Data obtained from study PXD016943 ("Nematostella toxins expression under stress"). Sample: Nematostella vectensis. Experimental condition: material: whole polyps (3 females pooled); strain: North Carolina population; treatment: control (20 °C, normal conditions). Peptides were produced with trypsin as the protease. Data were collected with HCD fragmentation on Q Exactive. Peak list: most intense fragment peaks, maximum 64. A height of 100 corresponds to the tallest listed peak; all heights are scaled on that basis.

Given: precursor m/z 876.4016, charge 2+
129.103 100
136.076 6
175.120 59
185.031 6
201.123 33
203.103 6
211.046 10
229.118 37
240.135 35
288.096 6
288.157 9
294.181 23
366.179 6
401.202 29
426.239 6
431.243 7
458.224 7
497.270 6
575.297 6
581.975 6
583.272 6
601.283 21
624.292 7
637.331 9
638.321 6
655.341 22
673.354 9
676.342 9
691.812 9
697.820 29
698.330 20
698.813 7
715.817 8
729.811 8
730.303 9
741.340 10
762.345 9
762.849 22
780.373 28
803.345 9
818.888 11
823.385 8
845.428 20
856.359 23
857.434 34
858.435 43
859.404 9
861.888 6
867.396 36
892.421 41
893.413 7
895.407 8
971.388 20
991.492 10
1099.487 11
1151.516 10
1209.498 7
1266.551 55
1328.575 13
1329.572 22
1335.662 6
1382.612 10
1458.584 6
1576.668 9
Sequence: DLEKDC(cam)VSETSGHFK (firm, 99%)
Modifications: carbamidomethylation on C6; Theoretical neutral mass: 1750.7832 Da; Precursor error: +3.1 ppm; Share of listed intensity explained: 42%; Bond coverage: 12 of 14; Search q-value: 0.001; Source protein: Annexin (NEMVEDRAFT_v1g195888, A7T6G0); Location: 109-123; Protein's organism: Nematostella vectensis; Observed mass: 1750.789 Da; Order taken from the database: S8-E9, S11-G12
Ion assignments: 294.181: y2, 431.243: y3, 575.297: y5, 676.342: y6, 892.421: y8, 991.492: y9, 1151.516: y10, 1266.551: y11, 697.820: y12^2+, 762.345: y13^2+, 818.888: y14^2+, 229.118: b2, 601.283: b5, 729.811: b13^2+, 803.345: b14^2+, 129.103: y1-H2O, 583.272: b5-H2O, 201.123: a2, 867.396: parent-H2O^2+